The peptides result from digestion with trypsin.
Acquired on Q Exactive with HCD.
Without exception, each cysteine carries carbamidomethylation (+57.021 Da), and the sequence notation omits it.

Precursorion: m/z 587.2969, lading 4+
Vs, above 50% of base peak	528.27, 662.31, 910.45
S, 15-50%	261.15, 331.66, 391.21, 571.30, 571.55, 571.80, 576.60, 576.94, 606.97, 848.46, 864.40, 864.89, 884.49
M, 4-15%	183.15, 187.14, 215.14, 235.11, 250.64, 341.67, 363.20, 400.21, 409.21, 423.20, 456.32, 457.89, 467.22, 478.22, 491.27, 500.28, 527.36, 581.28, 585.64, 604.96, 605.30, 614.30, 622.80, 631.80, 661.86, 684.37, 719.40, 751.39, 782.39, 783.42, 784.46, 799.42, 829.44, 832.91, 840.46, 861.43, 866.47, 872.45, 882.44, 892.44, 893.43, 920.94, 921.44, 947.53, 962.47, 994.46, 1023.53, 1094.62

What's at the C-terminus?
K = lysine.

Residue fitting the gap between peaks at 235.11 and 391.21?
The two peaks differ by 156.10; this matches arginine (R), residue mass 156.10.

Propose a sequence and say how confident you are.
SFRHPGYSTQTHVNDLM[+15.9949]LVK
Est. probability: 99%

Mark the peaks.
235.11 [b2], 341.67 [b6^2+], 391.21 [b3], 423.20 [b7^2+], 467.22 [b12^3+], 500.28 [a4], 528.27 [b4], 571.30 [precursor-CH4SO^4+], 571.55 [precursor-CH4SO^4+ 13C], 571.80 [precursor-CH4SO^4+ 13C2], 576.60 [b15^3+], 576.94 [b15^3+ 13C], 581.28 [b10^2+], 606.97 [y16^3+], 614.30 [b16^3+], 622.80 [b11-H2O^2+], 631.80 [b11^2+], 751.39 [y13^2+], 784.46 [y7-CH4SO], 848.46 [y7], 861.43 [y15^2+], 864.40 [b15^2+], 920.94 [b16^2+], 921.44 [b16^2+ 13C], 947.53 [y8], 994.46 [b17^2+]

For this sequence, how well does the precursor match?
The calculated m/z equals 587.2969; accordingly, the error equals -0.1 ppm.

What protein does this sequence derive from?
Kallikrein-7 (KLK7, P49862), residues 98 to 117.

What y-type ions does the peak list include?
y7, y8, y13, y15 and y16.

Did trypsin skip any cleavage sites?
1 altogether: after R3.